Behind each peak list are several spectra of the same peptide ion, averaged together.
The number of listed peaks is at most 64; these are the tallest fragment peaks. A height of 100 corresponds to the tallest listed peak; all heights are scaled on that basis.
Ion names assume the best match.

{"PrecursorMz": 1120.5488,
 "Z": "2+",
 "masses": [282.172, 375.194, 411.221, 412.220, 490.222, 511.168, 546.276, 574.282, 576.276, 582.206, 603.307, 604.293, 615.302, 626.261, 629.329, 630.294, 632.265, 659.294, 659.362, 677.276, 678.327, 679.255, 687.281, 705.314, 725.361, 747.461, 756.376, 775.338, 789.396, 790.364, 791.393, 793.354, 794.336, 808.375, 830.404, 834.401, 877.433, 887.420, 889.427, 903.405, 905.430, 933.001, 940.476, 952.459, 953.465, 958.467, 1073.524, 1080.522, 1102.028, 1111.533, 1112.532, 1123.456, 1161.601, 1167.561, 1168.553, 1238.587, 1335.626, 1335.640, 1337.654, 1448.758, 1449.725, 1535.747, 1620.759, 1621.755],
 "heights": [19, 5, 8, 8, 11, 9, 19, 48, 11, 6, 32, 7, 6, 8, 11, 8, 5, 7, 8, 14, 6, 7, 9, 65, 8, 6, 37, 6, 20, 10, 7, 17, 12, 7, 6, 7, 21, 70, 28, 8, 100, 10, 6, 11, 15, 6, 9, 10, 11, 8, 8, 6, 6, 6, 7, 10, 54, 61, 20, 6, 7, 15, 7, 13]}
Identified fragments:
282.17	b3
375.19	y3
411.22	b4
490.22	y4
574.28	b5
603.31	y5
705.31	b6
789.40	y7
877.43	a8
887.42	b8-18
905.43	b8
952.46	y8
1073.52	b10
1080.52	y9
1111.53	prec-18(2+)
1167.56	y10
1168.55	y10 isotope
1238.59	y11
1335.64	y12
1448.76	y13
1535.75	y14
1620.76	b15-17
1621.76	b15-17 isotope
Leading candidate: PLAEYMSLPASQYSVLDAER
Posterior probability: 99%
Alternatives: none close
Chemical formula: C99H154N24O33S | Calculated mass: 2239.0831 Da | Cleavages seen: 14 of 19

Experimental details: Sample origin: Zea mays. Peptide fragmentation: CID.